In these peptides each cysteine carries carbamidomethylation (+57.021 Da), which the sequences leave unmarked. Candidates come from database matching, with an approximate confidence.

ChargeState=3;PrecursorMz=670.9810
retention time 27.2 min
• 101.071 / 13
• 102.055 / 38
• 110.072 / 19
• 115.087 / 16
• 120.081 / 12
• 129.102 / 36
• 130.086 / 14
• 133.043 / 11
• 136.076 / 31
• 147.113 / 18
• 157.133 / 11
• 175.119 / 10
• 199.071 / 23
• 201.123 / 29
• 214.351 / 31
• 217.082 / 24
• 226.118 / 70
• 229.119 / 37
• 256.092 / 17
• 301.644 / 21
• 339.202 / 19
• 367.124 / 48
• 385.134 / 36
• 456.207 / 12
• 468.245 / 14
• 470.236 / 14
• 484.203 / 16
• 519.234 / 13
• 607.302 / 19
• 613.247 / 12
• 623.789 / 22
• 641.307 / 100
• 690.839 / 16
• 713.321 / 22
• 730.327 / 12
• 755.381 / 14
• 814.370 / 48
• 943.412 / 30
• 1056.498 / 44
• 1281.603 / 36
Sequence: EGSEVEVPQLETGGEHADK [90%]
Error: +1.7 ppm
Backbone bonds with an ion: 8 of 18
Order not shown by the fragments: E1-E6, P8-Q9, G13-E15, H16-D18
Marked peaks: 641.307 y12^2+; 226.118 int(PQ); 814.370 y8; 1056.498 y10; 102.055 a1; 229.119 int(EV); 129.102 y1-H2O; 385.134 b4-H2O; 1281.603 y12; 943.412 y9; 201.123 int(EV-CO); 217.082 int(SE); 199.071 int(SE-H2O); 713.321 y7; 110.072 H immonium; 339.202 int(PQL); 147.113 y1; 256.092 b3-H2O; 484.203 b5-H2O; 690.839 y13^2+; 468.245 int(PQLE); 470.236 y4; 130.086 y1-NH3; 101.071 Q immonium; 730.327 b7; 613.247 b6-H2O

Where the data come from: Material from Xenopus laevis was analysed. Recorded for this sample: material: calvaria bone (frontoparietal); time: stage NF60 (metamorphic tadpole). Cleaved with trypsin. The measurements used Q Exactive HF-X as the mass spectrometer and HCD for fragmentation.